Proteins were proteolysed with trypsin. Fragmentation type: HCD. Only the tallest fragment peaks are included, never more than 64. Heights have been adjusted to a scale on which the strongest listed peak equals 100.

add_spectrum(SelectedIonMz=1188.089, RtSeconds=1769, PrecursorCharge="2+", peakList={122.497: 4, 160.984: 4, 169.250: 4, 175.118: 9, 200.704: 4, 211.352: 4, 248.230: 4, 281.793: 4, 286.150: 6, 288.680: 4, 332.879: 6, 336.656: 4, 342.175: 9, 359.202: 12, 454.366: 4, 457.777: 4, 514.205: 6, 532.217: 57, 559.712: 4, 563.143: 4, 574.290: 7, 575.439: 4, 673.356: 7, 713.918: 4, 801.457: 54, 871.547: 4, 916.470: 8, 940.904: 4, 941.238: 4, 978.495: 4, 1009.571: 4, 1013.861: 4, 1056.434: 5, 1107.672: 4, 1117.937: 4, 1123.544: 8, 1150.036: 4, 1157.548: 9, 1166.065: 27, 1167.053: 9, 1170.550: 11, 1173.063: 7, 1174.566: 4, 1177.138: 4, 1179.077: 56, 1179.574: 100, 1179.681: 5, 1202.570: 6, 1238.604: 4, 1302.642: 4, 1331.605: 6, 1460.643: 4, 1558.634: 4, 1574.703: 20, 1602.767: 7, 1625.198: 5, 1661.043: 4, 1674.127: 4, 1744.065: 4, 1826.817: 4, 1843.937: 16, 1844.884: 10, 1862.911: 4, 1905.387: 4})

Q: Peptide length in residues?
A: It contains 21 residues.

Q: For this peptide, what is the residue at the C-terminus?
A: It is arginine (R).

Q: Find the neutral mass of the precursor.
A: 2374.163 Da [(m/z − 1.00728) × 2].

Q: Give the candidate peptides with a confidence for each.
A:
1. ERMDQITAQKEEDKVGGTPSR (prob. 0.99)

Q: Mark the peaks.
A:
- 175.12: y1
- 359.20: y3
- 574.29: y6
- 673.36: y7
- 801.46: y8
- 916.47: y9
- 1174.57: y11
- 1302.64: y12
- 1843.94: y17
- 1123.54: y20++
- 286.15: b2
- 532.22: b4
- 1574.70: b13
- 342.18: y3-NH3
- 1157.55: y11-NH3
- 514.21: b4-H2O
- 1179.08: parent-H2O++
- 1179.57: parent-NH3++

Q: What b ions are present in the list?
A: b2, b4 and b13.

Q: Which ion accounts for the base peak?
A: m/z: 1179.574 | Ion: parent-NH3++ | Description: the whole peptide after loss of ammonia

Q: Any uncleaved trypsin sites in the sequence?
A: 3 altogether: after R2, K10 and K14.